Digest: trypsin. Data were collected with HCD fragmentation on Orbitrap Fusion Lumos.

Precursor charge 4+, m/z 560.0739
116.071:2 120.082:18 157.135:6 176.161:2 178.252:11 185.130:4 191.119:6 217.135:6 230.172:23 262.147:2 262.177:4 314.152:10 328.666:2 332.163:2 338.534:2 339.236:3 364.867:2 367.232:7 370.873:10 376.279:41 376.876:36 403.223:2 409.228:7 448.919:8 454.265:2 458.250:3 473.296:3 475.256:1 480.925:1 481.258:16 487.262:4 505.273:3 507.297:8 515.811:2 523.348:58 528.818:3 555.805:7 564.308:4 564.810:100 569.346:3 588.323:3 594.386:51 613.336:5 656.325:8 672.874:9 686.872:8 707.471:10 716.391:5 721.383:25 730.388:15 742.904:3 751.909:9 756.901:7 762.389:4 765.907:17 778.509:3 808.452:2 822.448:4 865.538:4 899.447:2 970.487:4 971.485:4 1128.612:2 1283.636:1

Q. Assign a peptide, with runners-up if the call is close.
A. [TMT6plex]-HSSDK[TMT6plex]DPFSALAFK[TMT6plex] (99%)

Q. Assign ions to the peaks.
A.
m/z 376.279: y1
m/z 523.348: y2
m/z 262.177: y2++
m/z 594.386: y3
m/z 707.471: y4
m/z 778.509: y5
m/z 865.538: y6
m/z 367.232: b1
m/z 454.265: b2
m/z 656.325: b4
m/z 328.666: b4++
m/z 507.297: b5++
m/z 338.534: b5+++
m/z 1128.612: b6
m/z 564.810: b6++
m/z 376.876: b6+++
m/z 613.336: b7++
m/z 409.228: b7+++
m/z 686.872: b8++
m/z 458.250: b8+++
m/z 730.388: b9++
m/z 487.262: b9+++
m/z 765.907: b10++
m/z 822.448: b11++
m/z 262.147: b3-H2O++
m/z 555.805: b6-H2O++
m/z 721.383: b9-H2O++
m/z 756.901: b10-H2O++
m/z 339.236: a1
m/z 157.135: internal AL-CO
m/z 185.130: internal AL
m/z 314.152: internal PFS-H2O
m/z 332.163: internal PFS
m/z 473.296: internal DK[TMT6plex]
m/z 588.323: internal DK[TMT6plex]D
m/z 120.082: F immonium
m/z 230.172: cleaved tag

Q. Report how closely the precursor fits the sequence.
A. Calculated m/z: 560.0688; error: +9.1 ppm.

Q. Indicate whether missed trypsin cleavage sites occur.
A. 1 skipped, after K5.